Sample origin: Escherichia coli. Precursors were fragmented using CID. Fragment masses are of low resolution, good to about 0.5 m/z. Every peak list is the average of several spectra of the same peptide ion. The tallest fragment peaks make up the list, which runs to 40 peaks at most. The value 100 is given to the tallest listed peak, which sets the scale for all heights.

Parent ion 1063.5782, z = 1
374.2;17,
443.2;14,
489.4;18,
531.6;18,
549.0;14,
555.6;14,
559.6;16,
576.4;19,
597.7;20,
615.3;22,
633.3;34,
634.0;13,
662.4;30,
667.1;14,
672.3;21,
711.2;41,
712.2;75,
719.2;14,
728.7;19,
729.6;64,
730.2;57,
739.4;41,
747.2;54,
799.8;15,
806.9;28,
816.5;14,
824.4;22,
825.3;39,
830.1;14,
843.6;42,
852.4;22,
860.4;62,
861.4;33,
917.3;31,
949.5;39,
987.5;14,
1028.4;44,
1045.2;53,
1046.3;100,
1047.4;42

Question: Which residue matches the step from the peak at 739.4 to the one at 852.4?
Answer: That is a gap of 113.0, so it matches leucine or isoleucine (L/I) (residue mass 113.1).

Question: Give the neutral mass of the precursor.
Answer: Using (m/z − 1.00728) × 1, the mass is 1062.571 Da.

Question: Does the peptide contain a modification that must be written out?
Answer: No modification to report.

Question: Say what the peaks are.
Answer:
* 489.4 = y5
* 576.4 = y6
* 739.4 = y7
* 852.4 = y8
* 949.5 = y9
* 747.2 = b7
* 860.4 = b8
* 917.3 = b9
* 861.4 = b8 isotope

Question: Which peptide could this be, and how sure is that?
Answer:
#1 NPLYSTAIGK (prob. 0.99)